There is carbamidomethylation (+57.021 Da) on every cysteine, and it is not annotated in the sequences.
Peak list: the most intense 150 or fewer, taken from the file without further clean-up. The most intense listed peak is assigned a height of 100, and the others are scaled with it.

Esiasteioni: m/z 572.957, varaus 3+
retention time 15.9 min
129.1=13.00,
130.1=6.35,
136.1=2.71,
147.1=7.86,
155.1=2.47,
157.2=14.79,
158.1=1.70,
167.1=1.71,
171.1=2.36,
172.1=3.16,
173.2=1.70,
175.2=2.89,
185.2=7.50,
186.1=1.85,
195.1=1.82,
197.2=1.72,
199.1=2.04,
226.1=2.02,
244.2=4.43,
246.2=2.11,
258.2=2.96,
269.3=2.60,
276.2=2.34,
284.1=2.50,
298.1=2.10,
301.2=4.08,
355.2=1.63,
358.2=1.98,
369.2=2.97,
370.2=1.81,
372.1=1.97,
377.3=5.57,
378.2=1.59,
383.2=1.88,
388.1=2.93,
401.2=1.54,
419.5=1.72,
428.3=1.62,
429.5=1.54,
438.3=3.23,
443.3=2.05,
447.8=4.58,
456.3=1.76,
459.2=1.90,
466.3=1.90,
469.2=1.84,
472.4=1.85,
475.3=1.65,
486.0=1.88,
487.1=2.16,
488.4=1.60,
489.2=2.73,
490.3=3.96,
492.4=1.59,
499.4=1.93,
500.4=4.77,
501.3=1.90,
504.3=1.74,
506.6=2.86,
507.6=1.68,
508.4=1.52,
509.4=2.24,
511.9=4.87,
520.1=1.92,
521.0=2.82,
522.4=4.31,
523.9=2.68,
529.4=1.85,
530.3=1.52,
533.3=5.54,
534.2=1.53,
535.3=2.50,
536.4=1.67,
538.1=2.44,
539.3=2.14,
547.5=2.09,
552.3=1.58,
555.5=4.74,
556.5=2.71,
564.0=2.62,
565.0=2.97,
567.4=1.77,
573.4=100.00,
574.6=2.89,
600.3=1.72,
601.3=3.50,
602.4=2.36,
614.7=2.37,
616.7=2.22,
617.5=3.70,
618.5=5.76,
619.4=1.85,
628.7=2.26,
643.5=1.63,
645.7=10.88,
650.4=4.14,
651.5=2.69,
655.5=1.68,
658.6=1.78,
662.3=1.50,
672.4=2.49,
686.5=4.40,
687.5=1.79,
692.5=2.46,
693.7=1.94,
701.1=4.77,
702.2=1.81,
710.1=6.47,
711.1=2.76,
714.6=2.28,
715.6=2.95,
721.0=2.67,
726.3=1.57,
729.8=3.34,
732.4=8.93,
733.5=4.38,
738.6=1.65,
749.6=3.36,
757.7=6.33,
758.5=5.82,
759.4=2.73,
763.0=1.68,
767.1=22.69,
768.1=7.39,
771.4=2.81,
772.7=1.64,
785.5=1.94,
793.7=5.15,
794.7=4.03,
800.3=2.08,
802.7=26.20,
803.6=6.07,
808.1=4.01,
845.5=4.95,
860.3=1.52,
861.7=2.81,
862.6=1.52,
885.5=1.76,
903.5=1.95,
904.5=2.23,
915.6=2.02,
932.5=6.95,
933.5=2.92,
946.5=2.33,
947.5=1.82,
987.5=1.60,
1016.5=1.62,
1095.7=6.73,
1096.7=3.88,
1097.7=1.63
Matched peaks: 129.1 [y1-H2O] | 136.1 [Imm-Y] | 147.1 [y1] | 157.2 [a2] | 185.2 [b2] | 258.2 [y2-H2O] | 276.2 [y2] | 377.3 [y3] | 378.2 [y3 iso1] | 428.3 [b4] | 490.3 [y4] | 618.5 [y5] | 619.4 [y5 iso1] | 645.7 [y11^2] | 710.1 [y12^2] | 733.5 [y6] | 767.1 [y13^2] | 785.5 [b7] | 802.7 [y14^2] | 932.5 [y8] | 933.5 [y8 iso1] | 1095.7 [y9] | 1096.7 [y9 iso1]
Rank 1: LANEGHYAQDKITEK
Confidence: firm
Other contenders: none
PTMs: none; Monoisotopic mass: 1715.8479 Da; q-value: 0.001; Residues whose order the peaks leave open: G5-H6, A8-Q9

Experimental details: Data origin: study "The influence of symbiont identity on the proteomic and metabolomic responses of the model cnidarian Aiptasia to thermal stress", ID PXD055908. Taxon: Exaiptasia diaphana. Host fraction separated from symbionts by centrifugation, freeze-dried; proteins from metabolite-extraction pellet by filter-aided prep (SDC, reduction, alkylation, trypsin), C18 desalting; nanoLC C18 gradient, Orbitrap Fusion Lumos DDA top-20 HCD, ion-trap MS2. Conditions of this sample: material: host tissue fraction (symbionts removed). The sample was digested using trypsin. Peptides were fragmented with HCD and the spectra were recorded on Orbitrap Fusion Lumos. MS2 resolution: low (0.5 m/z tolerance).